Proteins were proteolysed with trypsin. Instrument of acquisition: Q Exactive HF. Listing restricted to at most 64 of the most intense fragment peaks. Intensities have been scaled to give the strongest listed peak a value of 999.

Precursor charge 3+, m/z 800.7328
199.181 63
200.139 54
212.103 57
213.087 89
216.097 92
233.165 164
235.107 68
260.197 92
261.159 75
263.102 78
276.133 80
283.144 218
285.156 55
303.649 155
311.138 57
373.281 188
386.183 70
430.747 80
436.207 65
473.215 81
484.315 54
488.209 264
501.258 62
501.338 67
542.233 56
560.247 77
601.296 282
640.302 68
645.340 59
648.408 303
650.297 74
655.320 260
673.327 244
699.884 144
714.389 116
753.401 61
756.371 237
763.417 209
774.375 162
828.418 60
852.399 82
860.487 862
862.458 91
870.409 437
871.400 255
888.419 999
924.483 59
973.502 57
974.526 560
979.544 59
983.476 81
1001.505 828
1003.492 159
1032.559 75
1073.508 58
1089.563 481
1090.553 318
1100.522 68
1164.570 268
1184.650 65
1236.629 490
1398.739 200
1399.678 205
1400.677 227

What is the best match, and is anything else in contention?
  FTHSSITNIYFDNPDFQLIK | very high, 99%

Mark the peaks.
212.103 is int NP | 213.087 is int PD | 216.097 is int TN | 235.107 is int FD-CO | 260.197 is y2 | 263.102 is int FD | 276.133 is int FQ | 283.144 is int YF-CO | 311.138 is int YF | 373.281 is y3 | 386.183 is b3 | 430.747 is y7 2+ | 436.207 is b8-NH3 2+ | 473.215 is b4 | 484.315 is y4-NH3 | 501.258 is b9 2+ | 501.338 is y4 | 542.233 is b5-H2O | 560.247 is b5 | 601.296 is int PDFQL | 645.340 is a6 | 648.408 is y5 | 655.320 is b6-H2O | 673.327 is b6 | 756.371 is b7-H2O | 774.375 is b7 | 860.487 is y7 | 870.409 is b8-H2O | 871.400 is b8-NH3 | 888.419 is b8 | 974.526 is y8 | 1001.505 is b9 | 1089.563 is y9 | 1164.570 is b10 | 1236.629 is y10 | 1399.678 is y11 | 1400.677 is y11 isotope

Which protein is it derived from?
Polyphosphate polymerase domain-containing protein (IGS65_008905, A0AAX1K205), residues 40 to 59.

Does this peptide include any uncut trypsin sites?
There are none.